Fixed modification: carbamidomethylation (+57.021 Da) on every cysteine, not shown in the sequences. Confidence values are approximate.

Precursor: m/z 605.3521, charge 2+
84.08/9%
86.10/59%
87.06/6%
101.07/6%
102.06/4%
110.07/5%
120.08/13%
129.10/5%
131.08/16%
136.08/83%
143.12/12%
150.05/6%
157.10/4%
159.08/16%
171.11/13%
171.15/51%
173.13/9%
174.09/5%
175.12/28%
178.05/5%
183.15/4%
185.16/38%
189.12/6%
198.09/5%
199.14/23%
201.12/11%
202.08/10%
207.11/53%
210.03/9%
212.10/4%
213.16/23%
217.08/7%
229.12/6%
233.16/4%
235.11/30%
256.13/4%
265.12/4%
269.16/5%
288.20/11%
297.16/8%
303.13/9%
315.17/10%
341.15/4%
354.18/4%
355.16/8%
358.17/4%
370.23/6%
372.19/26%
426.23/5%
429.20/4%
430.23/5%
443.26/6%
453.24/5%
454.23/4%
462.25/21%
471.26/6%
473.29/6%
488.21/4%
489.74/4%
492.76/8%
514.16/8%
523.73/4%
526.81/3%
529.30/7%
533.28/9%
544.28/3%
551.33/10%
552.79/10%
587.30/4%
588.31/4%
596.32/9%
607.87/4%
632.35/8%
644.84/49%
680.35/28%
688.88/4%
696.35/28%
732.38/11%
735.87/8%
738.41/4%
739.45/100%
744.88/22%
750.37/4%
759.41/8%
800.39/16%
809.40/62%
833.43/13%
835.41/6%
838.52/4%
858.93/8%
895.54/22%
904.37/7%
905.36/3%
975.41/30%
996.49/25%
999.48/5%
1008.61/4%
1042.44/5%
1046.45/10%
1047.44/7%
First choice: NSLGVPIGPTVR
Est. probability: 0.99
Competing matches: n/a
PTMs: none
Elemental formula: C53H92N16O16
Monoisotopic mass: 1208.6877 Da
Backbone bonds with an ion: 7 of 11
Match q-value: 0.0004
Protein: Allophycocyanin subunit beta-18 (apcF, P74551)
Protein positions: 118-129
Measured neutral mass: 1208.690 Da
Residues the ladder does not order: N1-S2, P6-I7, P9-V11
Ion assignments: {"immonium L/I": 86.10, "a1": 87.06, "a2": 174.09, "y1": 175.12, "b2": 202.08, "int(GPT)": 256.13, "b3-H2O": 297.16, "b3": 315.17, "b4-H2O": 354.18, "b4-NH3": 355.16, "y7^2": 370.23, "b4": 372.19, "a5": 443.26, "b5-H2O": 453.24, "b5-NH3": 454.23, "b5": 471.26, "y5": 529.30, "b8": 738.41, "y7": 739.45, "y8": 838.52, "y9": 895.54, "y10": 1008.61}

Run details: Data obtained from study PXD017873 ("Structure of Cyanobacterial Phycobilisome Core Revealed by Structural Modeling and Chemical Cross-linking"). Taxon: Synechocystis sp. PCC 6803 substr. GT-S. The study aims to model the structure of the cyanobacterial phycobilisome core and its coupling to the photosystems. Isolated phycobilisome core preparations were cross-linked with an isotope-coded cross-linker, and the cross-links were identified by mass spectrometry. The cross-link restraints were combined with homology modeling. Sample details: treatment: BS3 chemical cross-linking. Protein digestion was performed with trypsin. Instrument: Q Exactive HF.